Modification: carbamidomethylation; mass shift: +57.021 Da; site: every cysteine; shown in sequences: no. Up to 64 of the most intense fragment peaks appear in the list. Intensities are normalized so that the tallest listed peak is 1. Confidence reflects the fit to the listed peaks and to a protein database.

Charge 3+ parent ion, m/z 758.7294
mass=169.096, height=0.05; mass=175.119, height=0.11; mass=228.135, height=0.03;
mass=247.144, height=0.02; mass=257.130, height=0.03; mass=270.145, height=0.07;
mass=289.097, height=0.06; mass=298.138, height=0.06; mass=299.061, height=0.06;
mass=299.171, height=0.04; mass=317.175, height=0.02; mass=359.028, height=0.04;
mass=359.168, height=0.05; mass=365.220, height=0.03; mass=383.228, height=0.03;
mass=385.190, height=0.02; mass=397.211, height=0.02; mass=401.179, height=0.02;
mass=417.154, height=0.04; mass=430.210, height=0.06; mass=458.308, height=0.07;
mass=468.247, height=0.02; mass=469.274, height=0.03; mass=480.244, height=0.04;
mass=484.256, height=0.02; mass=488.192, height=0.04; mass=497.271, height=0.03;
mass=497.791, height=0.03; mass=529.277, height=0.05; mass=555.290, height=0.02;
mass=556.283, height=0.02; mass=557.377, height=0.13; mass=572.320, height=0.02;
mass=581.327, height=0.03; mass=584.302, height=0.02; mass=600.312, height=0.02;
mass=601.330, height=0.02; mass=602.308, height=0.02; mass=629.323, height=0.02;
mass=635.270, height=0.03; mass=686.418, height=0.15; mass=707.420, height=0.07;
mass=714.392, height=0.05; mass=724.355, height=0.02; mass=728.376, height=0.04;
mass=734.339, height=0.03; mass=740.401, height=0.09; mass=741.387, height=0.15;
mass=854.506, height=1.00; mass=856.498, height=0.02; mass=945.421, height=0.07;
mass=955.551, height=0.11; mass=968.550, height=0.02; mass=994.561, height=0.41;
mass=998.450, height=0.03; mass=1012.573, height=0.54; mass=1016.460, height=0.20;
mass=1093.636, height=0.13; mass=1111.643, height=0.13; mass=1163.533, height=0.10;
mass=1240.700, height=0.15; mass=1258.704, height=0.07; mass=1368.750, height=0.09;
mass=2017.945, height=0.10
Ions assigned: 175.12 -> y1+ +R; 458.31 -> y4+ +ALV; 557.38 -> y5+ +V; 686.42 -> y6+ +E; 854.51 -> y8+ +PA; 955.55 -> y9+ +T; 1012.57 -> y10+ +G; 1111.64 -> y11+ +V; 1258.70 -> y12+ +F; 299.17 -> b4+; 430.21 -> b5+ +M; 529.28 -> b6+ +V; 600.31 -> b7+ +A; 728.38 -> b9+ +GA; 945.42 -> b11+ +CG; 1016.46 -> b12+ +A; 1163.53 -> b13+ +F; 469.27 -> y9-H2O++; 994.56 -> y10-H2O+; 497.79 -> y10-H2O++; 1093.64 -> y11-H2O+; 1240.70 -> y12-H2O+; 1368.75 -> y14-H2O+; 998.45 -> b12-H2O+; 572.32 -> a7+; 169.10 -> int. PA; 228.14 -> int. GLG; 247.14 -> int. FV; 270.15 -> int. TPA; 289.10 -> int. GAC; 298.14 -> int. PAE; 468.25 -> int. PAEVA; 581.33 -> int. PAEVAL
Sequence: AGLGMVAGACGAFVGTPAEVALVR, high
Modified residues: only the fixed ones
Molecular formula: C99H164N28O29S2
Monoisotopic mass: 2273.1660 Da
Explained intensity: 77%
Bond coverage: 15 of 23
Source protein: Mitochondrial 2-oxoglutarate/malate carrier protein (g.40966, A0A1B6FLT0)
Protein positions: 112-135
Observed mass: 2273.166 Da
Residues whose order the peaks leave open: A1-G4, G8-A9, C10-G11, P17-A18, A21-V23

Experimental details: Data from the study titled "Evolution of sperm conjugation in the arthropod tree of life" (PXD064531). Sample details: organism: Cuerna striata; material: spermatostyles (pooled from several males); extract: SDS-PAGE gel slice, in-gel tryptic digest; fraction: gel slice 3. Cleaved with trypsin. Analysis was carried out on Orbitrap Fusion Lumos.